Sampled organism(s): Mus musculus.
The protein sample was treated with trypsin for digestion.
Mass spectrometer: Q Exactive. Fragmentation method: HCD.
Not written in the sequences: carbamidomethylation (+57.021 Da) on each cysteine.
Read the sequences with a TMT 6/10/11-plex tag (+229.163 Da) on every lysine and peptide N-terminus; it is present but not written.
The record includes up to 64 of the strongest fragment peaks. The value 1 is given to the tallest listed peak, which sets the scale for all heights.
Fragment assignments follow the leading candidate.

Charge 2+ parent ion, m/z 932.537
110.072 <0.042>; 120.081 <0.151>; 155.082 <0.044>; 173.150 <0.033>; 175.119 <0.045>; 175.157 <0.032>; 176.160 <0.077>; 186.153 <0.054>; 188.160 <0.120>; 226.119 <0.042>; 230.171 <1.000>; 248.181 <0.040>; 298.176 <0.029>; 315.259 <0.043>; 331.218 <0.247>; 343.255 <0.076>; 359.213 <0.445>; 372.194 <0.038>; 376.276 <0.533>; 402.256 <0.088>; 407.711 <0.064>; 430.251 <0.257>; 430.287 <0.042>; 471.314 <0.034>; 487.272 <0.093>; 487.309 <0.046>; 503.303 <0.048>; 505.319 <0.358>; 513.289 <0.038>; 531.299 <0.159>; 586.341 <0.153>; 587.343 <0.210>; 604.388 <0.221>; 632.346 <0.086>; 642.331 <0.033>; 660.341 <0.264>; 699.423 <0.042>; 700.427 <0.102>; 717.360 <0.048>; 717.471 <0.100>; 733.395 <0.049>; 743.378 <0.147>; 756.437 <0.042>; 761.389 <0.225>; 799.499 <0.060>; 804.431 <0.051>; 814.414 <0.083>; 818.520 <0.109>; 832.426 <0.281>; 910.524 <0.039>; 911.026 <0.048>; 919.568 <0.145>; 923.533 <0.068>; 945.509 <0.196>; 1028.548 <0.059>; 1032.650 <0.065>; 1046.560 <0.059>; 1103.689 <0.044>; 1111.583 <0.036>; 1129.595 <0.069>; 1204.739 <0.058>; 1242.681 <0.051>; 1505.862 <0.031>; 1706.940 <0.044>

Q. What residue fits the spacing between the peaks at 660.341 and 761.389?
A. Difference 101.048, in line with threonine (T) (residue mass 101.048).

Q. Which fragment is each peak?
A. y1 (376.276); y2 (505.319); y3 (604.388); y4 (717.471); y5 (818.520); y6 (919.568); y7 (1032.650); y8 (1103.689); y9 (1204.739); y12 (1505.862); b1 (359.213); b2 (430.251); b3 (531.299); b4 (660.341); b5 (761.389); b6 (832.426); b7 (945.509); b8 (1046.560); y2-H2O (487.309); b3-H2O (513.289); b4-H2O (642.331); b5-H2O (743.378); b6-H2O (814.414); b8-H2O (1028.548); b9-H2O (1129.595); b10-H2O (1242.681); a1 (331.218); a2 (402.256); a3 (503.303); a4 (632.346); a5 (733.395); a6 (804.431); precursor-H2O²⁺ (923.533); tag ion (230.171)

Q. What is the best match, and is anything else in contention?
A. EATETALTTLVEK, 99%